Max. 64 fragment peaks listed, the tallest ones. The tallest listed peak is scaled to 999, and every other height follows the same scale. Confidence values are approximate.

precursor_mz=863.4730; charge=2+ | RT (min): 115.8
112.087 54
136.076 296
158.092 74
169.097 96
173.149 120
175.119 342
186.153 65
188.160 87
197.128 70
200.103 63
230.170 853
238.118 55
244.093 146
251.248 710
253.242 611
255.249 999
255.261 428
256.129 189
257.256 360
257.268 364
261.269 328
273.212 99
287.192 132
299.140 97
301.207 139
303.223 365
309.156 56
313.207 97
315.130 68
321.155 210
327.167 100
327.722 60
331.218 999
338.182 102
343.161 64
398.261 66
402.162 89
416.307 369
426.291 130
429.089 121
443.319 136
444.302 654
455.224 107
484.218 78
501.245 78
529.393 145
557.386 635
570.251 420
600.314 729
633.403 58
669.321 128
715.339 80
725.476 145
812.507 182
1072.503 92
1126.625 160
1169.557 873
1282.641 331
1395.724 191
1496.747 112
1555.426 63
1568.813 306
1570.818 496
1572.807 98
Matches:
  [TMT6plex]-TILPASAQDVYYR (99%)
Modifications: a TMT 6/10/11-plex tag on the N-terminus
Molecular formula: C76[13C]4H125N18[15N]O23
Matched intensity: 60%
Cleavages seen: 11 of 12
Marked peaks: 112.087 Imm-R-NH3; 136.076 Imm-Y; 158.092 y1-NH3; 169.097 int. PA; 175.119 y1; 200.103 int. AQ; 230.170 cleaved tag; 238.118 int. PAS-H2O; 244.093 int. QD; 256.129 int. PAS; 303.223 a1; 315.130 int. AQD; 321.155 y2-NH3; 327.167 int. PASA; 331.218 b1; 338.182 y2; 343.161 int. QDV; 402.162 int. SAQD; 416.307 a2; 426.291 b2-H2O; 444.302 b2; 455.224 int. PASAQ; 484.218 y3-NH3; 501.245 y3; 529.393 a3; 557.386 b3; 570.251 int. PASAQD; 600.314 y4; 715.339 y5; 725.476 b5; 812.507 b6; 1072.503 y9; 1126.625 b9; 1169.557 y10; 1282.641 y11; 1395.724 y12

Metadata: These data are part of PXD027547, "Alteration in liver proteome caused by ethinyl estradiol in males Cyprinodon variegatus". The biological source of the sample is Cyprinodon variegatus. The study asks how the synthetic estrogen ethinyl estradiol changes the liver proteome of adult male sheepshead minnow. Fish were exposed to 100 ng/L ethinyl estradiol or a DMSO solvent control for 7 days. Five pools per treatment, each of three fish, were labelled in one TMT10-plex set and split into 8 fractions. Sample details: run type: fraction series; material: liver; sex: male; TMT mix: 5 ethinyl estradiol 100 ng/L pools and 5 solvent control (DMSO) pools; time: 7 days exposure. Proteins were proteolysed with trypsin. For these measurements the instrument was LTQ Orbitrap Elite.